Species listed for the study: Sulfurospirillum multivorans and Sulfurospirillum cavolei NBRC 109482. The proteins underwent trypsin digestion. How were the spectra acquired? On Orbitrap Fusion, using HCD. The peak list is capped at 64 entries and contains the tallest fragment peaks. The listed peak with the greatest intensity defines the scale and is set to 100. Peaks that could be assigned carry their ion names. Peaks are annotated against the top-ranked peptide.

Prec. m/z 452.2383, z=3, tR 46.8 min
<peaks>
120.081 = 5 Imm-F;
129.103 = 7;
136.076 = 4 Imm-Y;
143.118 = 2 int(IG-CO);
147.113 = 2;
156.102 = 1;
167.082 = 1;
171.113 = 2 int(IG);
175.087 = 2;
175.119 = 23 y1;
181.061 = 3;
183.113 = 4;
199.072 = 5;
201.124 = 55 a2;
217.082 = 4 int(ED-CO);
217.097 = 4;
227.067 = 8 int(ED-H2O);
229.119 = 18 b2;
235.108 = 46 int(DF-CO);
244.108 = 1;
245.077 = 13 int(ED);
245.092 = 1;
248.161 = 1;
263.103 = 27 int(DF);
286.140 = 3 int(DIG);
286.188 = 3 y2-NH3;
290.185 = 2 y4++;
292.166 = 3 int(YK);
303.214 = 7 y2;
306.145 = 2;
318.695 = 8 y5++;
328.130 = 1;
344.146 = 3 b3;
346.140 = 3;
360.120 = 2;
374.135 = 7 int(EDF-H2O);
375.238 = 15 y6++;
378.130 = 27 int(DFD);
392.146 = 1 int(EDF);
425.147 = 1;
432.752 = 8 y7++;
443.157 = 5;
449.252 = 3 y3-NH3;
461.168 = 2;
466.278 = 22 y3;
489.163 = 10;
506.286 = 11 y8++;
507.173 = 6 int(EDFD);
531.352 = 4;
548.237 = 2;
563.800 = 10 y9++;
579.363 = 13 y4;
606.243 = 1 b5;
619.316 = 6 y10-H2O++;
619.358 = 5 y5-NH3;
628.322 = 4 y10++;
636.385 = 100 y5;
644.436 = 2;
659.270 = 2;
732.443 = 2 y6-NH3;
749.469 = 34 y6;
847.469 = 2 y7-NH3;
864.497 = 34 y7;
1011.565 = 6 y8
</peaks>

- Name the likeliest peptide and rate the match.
  1) VEDFDIGLYKR | confident, 99%

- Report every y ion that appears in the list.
  y1, y2, y3, y4, y5, y6, y7, y8, y9 and y10.

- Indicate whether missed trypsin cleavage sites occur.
  1, C-terminal to K10.